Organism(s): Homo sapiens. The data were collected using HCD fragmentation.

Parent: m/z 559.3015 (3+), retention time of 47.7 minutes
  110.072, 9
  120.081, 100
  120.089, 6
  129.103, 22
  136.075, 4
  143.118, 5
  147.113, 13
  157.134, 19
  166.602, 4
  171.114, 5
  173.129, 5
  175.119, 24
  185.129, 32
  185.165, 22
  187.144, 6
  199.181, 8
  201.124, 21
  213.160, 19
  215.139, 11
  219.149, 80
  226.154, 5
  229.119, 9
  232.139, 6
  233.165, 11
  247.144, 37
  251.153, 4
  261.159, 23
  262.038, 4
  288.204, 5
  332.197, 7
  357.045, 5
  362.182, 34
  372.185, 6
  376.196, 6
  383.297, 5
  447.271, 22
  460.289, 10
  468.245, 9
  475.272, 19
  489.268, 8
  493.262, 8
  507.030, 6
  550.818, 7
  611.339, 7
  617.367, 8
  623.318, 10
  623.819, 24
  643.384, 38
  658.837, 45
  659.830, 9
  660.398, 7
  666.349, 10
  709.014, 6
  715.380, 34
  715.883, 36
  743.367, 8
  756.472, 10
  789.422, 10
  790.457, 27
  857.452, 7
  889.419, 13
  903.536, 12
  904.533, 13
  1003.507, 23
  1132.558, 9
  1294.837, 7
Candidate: VFLALEEQEKVENK
ID confidence: 0.99
Also possible: none close
Modified residues: none | Chemical formula: C75H122N18O25 | Theoretical neutral mass: 1674.8829 Da | Error: -0.1 ppm | Backbone bonds with an ion: 9 of 13 | Protein match: Centrosomal protein 43 (CEP43, O95684) | Position in protein: 41-54 | Species: Homo sapiens | Observed mass: 1674.883 Da | Order not shown by the fragments: V1-F2, E7-E9, V11-E12
Ions assigned:
120.081: imm F
129.103: y(1)-H2O
147.113: y(1)
219.149: a(2)
247.144: b(2)
261.159: y(2)
332.197: internal FLA
372.185: y(3)-H2O
489.268: y(4)
617.367: y(5)
623.318: y(10)^2+
658.837: y(11)^2+
715.380: y(12)^2+
715.883: y(12)^2+ isotope
1003.507: y(8)
1132.558: y(9)